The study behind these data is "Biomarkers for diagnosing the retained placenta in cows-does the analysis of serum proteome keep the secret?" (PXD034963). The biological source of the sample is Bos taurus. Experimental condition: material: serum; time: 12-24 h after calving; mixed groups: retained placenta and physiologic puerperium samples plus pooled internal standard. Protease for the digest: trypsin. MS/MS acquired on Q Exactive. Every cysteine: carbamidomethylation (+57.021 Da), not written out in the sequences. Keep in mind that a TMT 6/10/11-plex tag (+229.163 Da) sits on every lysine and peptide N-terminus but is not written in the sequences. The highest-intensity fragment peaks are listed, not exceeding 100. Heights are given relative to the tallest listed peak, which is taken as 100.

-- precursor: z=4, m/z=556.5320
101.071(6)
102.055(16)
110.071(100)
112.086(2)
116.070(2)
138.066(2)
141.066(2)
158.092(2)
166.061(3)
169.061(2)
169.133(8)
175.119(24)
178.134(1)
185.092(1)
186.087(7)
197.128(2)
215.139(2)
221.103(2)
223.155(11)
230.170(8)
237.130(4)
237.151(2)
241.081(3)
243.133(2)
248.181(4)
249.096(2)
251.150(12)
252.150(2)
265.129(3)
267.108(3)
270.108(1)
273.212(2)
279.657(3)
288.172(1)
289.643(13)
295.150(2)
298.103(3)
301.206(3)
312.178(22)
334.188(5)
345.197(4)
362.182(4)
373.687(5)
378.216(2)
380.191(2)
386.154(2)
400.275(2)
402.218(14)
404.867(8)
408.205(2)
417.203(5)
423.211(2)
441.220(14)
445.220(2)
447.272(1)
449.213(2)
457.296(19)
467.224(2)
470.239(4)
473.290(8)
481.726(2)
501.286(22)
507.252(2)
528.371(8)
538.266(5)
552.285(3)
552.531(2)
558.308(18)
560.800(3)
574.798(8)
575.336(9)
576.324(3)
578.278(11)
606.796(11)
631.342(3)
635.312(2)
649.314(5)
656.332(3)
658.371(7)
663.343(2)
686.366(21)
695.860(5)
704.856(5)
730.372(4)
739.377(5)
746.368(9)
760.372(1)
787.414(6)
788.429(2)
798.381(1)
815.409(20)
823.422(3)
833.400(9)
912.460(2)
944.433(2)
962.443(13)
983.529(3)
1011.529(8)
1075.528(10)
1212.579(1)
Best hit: DGVGQEPVHLESPAHEHR, probability 99%
PTMs: only the fixed ones
Elemental formula: C92[13C]4H148N29[15N]O31
Bonds covered: 17 of 17
From protein: Alpha-1B-glycoprotein (A1BG, Q2KJF1)
Position in protein: 63-80
Order not fixed by the main ion series: none
Peak identities: 101.07 immonium Q, 102.06 immonium E, 110.07 immonium H, 112.09 immonium R-NH3, 158.09 y1-NH3, 169.13 int PV-CO, 175.12 y1, 185.09 int SP, 186.09 int GQ, 197.13 int PV, 215.14 int LE-CO, 223.16 int HL-CO, 230.17 cleaved tag, 243.13 int LE, 249.10 int HE-H2O, 251.15 int HL, 267.11 int HE, 289.64 y4^2+, 295.15 y2-NH3, 312.18 y2, 334.19 int PVH, 345.20 b1, 362.18 int HLE-H2O, 373.69 y6^2+, 380.19 int HLE, 402.22 b2, 404.87 y10^3+, 417.20 y7^2+, 423.21 y3-H2O, 441.22 y3, 447.27 int PVHL, 467.22 int HLES, 470.24 y12^3+, 473.29 a3, 481.73 y8^2+, 501.29 b3, 538.27 y9^2+, 558.31 b4, 574.80 b9^2+, 578.28 y4, 606.80 y10^2+, 631.34 b10^2+, 649.31 y5, 656.33 y11^2+, 658.37 a5, 663.34 int PVHLES, 686.37 b5, 695.86 b11^2+, 704.86 y12^2+, 730.37 b12-H2O^2+, 739.38 b12^2+, 746.37 y6, 760.37 y13-H2O^2+, 787.41 a6, 798.38 b6-NH3, 815.41 b6, 823.42 b14^2+, 833.40 y7, 912.46 b7, 944.43 y8-H2O, 962.44 y8, 983.53 a8, 1011.53 b8, 1075.53 y9, 1212.58 y10